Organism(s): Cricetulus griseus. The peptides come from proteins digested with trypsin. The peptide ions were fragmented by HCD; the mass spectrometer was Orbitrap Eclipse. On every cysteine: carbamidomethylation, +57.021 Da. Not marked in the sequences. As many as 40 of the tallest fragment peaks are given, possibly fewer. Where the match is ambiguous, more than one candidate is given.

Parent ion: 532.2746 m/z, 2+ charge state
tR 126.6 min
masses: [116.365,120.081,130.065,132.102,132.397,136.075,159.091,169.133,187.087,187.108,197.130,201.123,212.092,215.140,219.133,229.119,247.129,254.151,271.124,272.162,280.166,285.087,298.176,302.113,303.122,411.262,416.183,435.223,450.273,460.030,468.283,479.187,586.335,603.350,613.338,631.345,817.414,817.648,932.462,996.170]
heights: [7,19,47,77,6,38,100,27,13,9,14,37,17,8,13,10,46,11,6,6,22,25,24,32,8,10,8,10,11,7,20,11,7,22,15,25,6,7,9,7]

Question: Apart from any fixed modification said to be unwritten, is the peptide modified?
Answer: No reportable modification.

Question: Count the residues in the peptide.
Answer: Its length is 9 residues.

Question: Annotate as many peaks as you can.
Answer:
y1: 132.102
immonium Y: 136.075
immonium W: 159.091
a2: 169.133
b2: 197.130
int VT: 201.123
int TL: 215.140
y2-H2O: 229.119
y2: 247.129
int TLG-H2O: 254.151
int TLG: 272.162
b3-H2O: 280.166
b3: 298.176
int WD: 302.113
b4: 411.262
int TLGY: 435.223
b5-H2O: 450.273
b5: 468.283
a6: 603.350
b6-H2O: 613.338
b6: 631.345
b7: 817.414
b8: 932.462

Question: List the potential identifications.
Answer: PVTLGYWDI
Est. probability: 99%